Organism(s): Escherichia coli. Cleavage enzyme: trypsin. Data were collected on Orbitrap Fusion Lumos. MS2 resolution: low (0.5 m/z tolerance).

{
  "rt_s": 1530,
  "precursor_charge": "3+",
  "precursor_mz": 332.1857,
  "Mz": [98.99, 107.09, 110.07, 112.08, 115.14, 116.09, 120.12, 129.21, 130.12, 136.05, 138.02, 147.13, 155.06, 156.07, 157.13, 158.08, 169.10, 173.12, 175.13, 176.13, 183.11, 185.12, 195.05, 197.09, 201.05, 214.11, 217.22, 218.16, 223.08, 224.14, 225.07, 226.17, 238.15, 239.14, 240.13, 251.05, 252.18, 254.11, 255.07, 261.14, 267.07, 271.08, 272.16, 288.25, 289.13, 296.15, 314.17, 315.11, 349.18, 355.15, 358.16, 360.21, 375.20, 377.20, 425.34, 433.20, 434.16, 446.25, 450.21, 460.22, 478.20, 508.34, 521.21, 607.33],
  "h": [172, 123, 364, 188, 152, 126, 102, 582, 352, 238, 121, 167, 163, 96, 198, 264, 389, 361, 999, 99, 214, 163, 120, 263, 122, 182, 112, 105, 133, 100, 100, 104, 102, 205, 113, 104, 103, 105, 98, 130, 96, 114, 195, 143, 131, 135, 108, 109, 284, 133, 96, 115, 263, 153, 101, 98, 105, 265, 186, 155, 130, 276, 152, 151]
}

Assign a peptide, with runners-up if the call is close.
RGYTAASIR, near certain

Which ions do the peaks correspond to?
y1 at 175.13, a1 at 129.21, a3 at 349.18, y4 at 446.25, y3 at 375.20, Imm-Y at 136.05, b2 at 214.11, b3 at 377.20, y2 at 288.25, b4 at 478.20

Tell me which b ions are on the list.
b2, b3 and b4.